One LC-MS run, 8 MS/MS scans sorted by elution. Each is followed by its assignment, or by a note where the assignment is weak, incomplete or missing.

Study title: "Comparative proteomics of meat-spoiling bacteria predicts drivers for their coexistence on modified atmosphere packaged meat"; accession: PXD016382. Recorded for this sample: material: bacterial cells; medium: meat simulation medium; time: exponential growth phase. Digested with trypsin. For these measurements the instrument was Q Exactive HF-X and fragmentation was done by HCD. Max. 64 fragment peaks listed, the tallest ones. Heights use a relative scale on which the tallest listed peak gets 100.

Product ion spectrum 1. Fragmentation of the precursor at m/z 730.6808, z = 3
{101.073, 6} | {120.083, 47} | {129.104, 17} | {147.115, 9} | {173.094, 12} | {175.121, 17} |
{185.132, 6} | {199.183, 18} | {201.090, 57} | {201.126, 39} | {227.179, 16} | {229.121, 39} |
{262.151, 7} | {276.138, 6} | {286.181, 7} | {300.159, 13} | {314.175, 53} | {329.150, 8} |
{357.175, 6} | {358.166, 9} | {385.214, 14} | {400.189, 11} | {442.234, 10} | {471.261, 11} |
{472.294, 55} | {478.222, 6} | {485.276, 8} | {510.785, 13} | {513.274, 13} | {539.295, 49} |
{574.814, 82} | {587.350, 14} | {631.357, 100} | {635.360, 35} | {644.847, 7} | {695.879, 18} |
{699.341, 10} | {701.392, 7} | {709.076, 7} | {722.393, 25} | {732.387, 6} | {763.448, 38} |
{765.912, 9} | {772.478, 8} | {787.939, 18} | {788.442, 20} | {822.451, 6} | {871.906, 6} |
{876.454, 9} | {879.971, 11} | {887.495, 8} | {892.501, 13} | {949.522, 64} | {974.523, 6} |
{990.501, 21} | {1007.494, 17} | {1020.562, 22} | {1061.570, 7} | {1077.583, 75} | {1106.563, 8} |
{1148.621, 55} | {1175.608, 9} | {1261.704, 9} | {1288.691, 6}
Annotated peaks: 175.121 [y1+ +R], 876.454 [y7+], 1007.494 [y8+ +M], 1106.563 [y9+ +V], 871.906 [y14++], 229.121 [b2+ +VE], 300.159 [b3+ +A], 201.126 [a2+], 120.083 [imm. F]
Suggested sequence: VEAFFEDNMVMTDDEKIR picked at isotope +1 [high]
Cleavages seen: 7 of 17
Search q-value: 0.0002

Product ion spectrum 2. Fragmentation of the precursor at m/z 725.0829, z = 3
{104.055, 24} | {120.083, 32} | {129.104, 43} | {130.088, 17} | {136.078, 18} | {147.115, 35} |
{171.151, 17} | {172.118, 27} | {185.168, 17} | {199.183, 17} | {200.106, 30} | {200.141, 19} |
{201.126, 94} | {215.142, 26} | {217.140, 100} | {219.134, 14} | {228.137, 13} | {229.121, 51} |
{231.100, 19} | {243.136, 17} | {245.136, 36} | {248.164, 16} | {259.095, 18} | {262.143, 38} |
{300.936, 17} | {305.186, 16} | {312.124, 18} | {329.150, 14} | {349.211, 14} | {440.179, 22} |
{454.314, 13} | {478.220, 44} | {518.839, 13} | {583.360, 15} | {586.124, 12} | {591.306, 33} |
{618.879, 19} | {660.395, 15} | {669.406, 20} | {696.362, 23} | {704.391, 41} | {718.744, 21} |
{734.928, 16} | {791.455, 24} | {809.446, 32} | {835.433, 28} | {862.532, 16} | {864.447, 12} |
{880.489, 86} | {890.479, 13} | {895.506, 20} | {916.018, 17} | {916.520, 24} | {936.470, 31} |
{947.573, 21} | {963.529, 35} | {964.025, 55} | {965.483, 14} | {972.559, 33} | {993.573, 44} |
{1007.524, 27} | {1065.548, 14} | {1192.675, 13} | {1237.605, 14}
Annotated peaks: 147.115 [y1+ +K], 262.143 [y2+ +D], 478.220 [y4+ +TD], 591.306 [y5+ +I], 704.391 [y6+ +L], 835.433 [y7+ +M], 936.470 [y8+ +T], 1007.524 [y9+ +A], 1237.605 [y11+ +TE], 916.018 [y16++], 972.559 [y17++ +I], 229.121 [b2+ +DI], 518.839 [b9++], 583.360 [b10++ +E], 618.879 [b11++ +A], 669.406 [b12++ +T], 734.928 [b13++ +M], 791.455 [b14++ +L], 129.104 [y1-H2O+], 130.088 [y1-NH3+], 231.100 [y4-NH3++], 660.395 [b12-H2O++], 201.126 [a2+], 718.744 [precursor-H2O+++], 215.142 [internal IT], 217.140 [internal ML-CO], 245.136 [internal ML], 104.055 [imm. M], 916.520 [y16++ isotope]
Suggested sequence: DIIKRPVITEATMLITDDK picked at isotope +1 [very high]
Cleavages seen: 12 of 18
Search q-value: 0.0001

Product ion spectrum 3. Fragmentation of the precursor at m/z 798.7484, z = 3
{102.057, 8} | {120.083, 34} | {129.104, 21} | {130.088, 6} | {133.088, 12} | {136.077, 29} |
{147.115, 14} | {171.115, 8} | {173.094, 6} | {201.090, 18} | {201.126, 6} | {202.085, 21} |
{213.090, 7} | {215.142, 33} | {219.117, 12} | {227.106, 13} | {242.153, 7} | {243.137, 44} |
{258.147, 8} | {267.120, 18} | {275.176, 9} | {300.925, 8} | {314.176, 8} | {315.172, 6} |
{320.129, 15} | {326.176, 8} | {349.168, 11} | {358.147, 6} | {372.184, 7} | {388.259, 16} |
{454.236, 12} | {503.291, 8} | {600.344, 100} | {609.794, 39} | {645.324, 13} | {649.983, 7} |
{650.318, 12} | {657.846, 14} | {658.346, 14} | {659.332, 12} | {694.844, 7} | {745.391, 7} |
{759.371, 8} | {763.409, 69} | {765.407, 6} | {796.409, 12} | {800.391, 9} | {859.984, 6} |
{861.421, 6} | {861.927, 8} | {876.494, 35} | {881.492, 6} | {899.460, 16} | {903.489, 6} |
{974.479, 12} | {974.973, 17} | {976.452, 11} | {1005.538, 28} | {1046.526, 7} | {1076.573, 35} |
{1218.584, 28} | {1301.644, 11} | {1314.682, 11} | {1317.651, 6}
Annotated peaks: 147.115 [y1+ +K], 275.176 [y2+ +Q], 388.259 [y3+ +L], 503.291 [y4+ +D], 600.344 [y5+ +P], 763.409 [y6+ +Y], 876.494 [y7+ +L], 1005.538 [y8+ +E], 1076.573 [y9+ +A], 243.137 [b2+ +LE], 372.184 [b3+ +E], 800.391 [b7+], 899.460 [b8+ +V], 1046.526 [b9+ +F], 1218.584 [b11+ +GD], 609.794 [b11++], 1317.651 [b12+ +V], 659.332 [b12++], 694.844 [b13++ +A], 759.371 [b14++ +E], 129.104 [y1-H2O+], 130.088 [y1-NH3+], 258.147 [y2-NH3+], 745.391 [y6-H2O+], 650.318 [b12-H2O++], 215.142 [a2+], 171.115 [internal VA], 173.094 [internal AE-CO], 201.090 [internal AE], 213.090 [internal PD], 242.153 [internal LQ], 314.176 [internal AEL], 315.172 [internal GKE], 320.129 [internal FGD], 326.176 [internal PDL], 454.236 [internal PDLQ], 102.057 [imm. E], 120.083 [imm. F], 136.077 [imm. Y]
Suggested sequence: LEENGKEVFGDVAELYPDLQK picked at isotope +1 [very high]
Cleavages seen: 15 of 20
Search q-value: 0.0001

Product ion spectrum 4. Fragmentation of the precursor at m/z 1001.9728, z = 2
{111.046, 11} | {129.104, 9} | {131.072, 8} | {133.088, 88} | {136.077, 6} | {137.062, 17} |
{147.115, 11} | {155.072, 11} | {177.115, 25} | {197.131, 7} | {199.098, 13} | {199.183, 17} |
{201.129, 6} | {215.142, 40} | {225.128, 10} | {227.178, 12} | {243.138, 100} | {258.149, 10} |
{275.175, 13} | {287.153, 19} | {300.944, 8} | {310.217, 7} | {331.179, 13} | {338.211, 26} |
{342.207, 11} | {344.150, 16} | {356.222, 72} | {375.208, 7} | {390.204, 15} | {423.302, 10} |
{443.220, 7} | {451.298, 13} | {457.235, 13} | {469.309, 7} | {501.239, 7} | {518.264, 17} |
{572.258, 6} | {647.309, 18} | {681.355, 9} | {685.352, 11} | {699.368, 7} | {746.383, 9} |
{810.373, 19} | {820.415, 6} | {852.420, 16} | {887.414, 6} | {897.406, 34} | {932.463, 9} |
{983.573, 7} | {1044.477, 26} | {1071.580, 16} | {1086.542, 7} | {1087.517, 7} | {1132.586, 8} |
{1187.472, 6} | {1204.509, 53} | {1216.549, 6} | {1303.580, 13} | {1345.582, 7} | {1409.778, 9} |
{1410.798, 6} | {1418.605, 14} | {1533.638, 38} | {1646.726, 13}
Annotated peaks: 147.115 [y1+ +K], 275.175 [y2+ +Q], 390.204 [y3+ +D], 518.264 [y4+ +Q], 647.309 [y5+ +E], 810.373 [y6+ +Y], 897.406 [y7+ +S], 1044.477 [y8+ +F], 1204.509 [y9+ +C(cam)], 1303.580 [y10+ +V], 1418.605 [y11+ +D], 1533.638 [y12+ +D], 1646.726 [y13+ +I], 243.138 [b2+ +EL], 356.222 [b3+ +L], 469.309 [b4+ +I], 699.368 [b6+ +DD], 129.104 [y1-H2O+], 258.149 [y2-NH3+], 501.239 [y4-NH3+], 225.128 [b2-H2O+], 338.211 [b3-H2O+], 451.298 [b4-H2O+], 681.355 [b6-H2O+], 215.142 [a2+], 199.183 [internal LL-CO], 227.178 [internal LL], 342.207 [internal LID], 344.150 [internal IDD], 443.220 [internal IDDV], 457.235 [internal LIDD], 136.077 [imm. Y]
Suggested sequence: ELLIDDVC(cam)FSYEQDQK picked at isotope +1 [very high]
Cleavages seen: 14 of 15
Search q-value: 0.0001

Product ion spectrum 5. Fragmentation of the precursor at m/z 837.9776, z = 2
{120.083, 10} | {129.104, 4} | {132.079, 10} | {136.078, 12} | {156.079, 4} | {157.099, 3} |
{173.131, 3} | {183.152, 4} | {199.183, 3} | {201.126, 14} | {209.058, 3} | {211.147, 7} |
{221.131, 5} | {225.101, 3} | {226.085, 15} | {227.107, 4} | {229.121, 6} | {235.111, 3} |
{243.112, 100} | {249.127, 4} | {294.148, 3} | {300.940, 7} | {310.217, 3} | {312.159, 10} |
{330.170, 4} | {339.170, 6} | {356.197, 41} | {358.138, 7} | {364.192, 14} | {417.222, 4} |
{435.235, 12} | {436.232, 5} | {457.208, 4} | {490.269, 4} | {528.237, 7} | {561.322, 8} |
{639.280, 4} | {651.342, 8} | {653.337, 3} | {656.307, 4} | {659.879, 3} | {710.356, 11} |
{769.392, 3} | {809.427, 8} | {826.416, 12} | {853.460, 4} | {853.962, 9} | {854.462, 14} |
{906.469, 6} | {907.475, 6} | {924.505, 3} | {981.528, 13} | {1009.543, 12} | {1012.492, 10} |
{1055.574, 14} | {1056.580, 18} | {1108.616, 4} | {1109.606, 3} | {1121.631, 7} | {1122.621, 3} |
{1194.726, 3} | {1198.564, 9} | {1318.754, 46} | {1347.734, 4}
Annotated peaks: 490.269 [y5+], 653.337 [y6+ +Y], 710.356 [y7+ +G], 809.427 [y8+ +V], 1009.543 [y10+ +SL], 1108.616 [y11+ +V], 1318.754 [y13+ +PL], 659.879 [y13++], 243.112 [b2+ +NQ], 356.197 [b3+ +I], 129.104 [y1-H2O+], 225.101 [b2-H2O+], 226.085 [b2-NH3+], 339.170 [b3-NH3+], 157.099 [internal VG], 173.131 [internal SL-CO], 183.152 [internal IP-CO], 201.126 [internal SL], 211.147 [internal IP], 310.217 [internal PLV], 136.078 [imm. Y]
Suggested sequence: NQIPLVSLVGYTNAGK picked at isotope +1 [very high]
Cleavages seen: 8 of 15
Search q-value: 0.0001

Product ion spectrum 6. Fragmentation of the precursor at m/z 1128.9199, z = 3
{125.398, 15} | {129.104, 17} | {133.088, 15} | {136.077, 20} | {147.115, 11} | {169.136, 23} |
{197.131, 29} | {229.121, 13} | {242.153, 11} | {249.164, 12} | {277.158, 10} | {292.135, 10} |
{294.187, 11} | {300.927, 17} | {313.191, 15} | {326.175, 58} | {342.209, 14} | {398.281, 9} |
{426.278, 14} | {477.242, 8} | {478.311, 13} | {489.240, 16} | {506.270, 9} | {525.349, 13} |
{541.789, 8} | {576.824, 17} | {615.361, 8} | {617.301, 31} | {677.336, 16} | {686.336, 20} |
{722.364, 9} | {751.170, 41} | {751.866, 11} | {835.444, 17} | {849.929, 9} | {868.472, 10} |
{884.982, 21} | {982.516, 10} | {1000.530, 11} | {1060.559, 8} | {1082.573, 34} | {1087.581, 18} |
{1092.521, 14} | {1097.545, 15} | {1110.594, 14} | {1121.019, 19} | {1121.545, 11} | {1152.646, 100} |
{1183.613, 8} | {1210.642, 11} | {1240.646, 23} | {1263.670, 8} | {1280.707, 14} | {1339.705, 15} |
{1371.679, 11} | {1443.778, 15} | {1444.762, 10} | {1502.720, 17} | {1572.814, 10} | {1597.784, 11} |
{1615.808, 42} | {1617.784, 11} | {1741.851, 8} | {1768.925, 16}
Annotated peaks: 147.115 [y1+ +K], 294.187 [y2+ +F], 478.311 [y4+ +AL], 1152.646 [y10+], 576.824 [y10++], 1280.707 [y11+ +Q], 1443.778 [y12+ +Y], 1572.814 [y13+ +E], 884.982 [y15++ +PV], 229.121 [b2+ +EV], 342.209 [b3+ +L], 1371.679 [b12+], 686.336 [b12++], 1502.720 [b13+ +M], 751.866 [b13++], 1615.808 [b14+ +L], 129.104 [y1-H2O+], 277.158 [y2-NH3+], 677.336 [b12-H2O++], 1597.784 [b14-H2O+], 326.175 [internal PVE], 477.242 [internal AEYI], 489.240 [internal PVEY], 617.301 [internal PVEYQ], 136.077 [imm. Y]
Suggested sequence: EVLIQNGTHYSEMLPVEYQPTAEYIALFK picked at isotope +1 [high]
Cleavages seen: 12 of 28
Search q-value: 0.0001

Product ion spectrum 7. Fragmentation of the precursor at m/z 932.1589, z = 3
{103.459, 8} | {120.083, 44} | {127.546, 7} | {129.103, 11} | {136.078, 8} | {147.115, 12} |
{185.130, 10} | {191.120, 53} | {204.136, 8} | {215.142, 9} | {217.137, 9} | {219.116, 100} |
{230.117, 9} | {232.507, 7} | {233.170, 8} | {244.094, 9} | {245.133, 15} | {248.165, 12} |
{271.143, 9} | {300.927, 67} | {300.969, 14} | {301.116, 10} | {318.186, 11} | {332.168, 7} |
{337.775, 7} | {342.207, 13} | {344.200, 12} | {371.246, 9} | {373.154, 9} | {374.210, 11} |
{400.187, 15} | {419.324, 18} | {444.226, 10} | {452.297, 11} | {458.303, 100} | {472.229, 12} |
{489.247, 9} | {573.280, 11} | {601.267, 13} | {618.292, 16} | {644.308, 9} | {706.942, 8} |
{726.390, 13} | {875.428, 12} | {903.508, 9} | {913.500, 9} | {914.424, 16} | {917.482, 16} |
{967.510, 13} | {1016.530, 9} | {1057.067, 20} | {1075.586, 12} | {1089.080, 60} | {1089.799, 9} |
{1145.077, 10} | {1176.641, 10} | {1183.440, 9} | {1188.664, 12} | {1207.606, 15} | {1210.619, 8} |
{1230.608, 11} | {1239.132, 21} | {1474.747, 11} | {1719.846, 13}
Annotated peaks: 147.115 [y1+ +K], 248.165 [y2+ +T], 458.303 [y4+ +PL], 1474.747 [y13+], 917.482 [y16++ +VM(ox)L], 1089.080 [y19++ +PFV], 1210.619 [y21++ +NE], 1239.132 [y22++ +G], 219.116 [b2+ +AF], 318.186 [b3+ +V], 489.247 [b5+ +GN], 618.292 [b6+ +E], 1207.606 [b11+], 129.103 [y1-H2O+], 1145.077 [y20-NH3++], 1230.608 [y22-NH3++], 472.229 [b5-NH3+], 601.267 [b6-NH3+], 191.120 [a2+], 215.142 [internal LT], 217.137 [internal PF-CO], 244.094 [internal NE], 245.133 [internal PF], 271.143 [internal VGN], 301.116 [internal GNE], 344.200 [internal PFV], 400.187 [internal VGNE], 120.083 [imm. F]
Suggested sequence: AFVGNEPFVVM(ox)LGDDLMEDKIPLTK [very low]

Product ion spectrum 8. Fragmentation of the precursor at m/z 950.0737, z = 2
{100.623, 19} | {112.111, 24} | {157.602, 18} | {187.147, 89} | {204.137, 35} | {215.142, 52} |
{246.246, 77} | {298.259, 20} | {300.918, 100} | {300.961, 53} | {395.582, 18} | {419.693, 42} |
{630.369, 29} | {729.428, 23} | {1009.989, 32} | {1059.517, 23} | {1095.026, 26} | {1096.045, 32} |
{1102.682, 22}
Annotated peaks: 204.137 [y2+ +GK], 630.369 [y7+], 729.428 [y8+ +V], 1102.682 [y11+ +ILF]
Suggested sequence: LNPTGLTVILFVGVNGVGK picked at isotope +1 [low]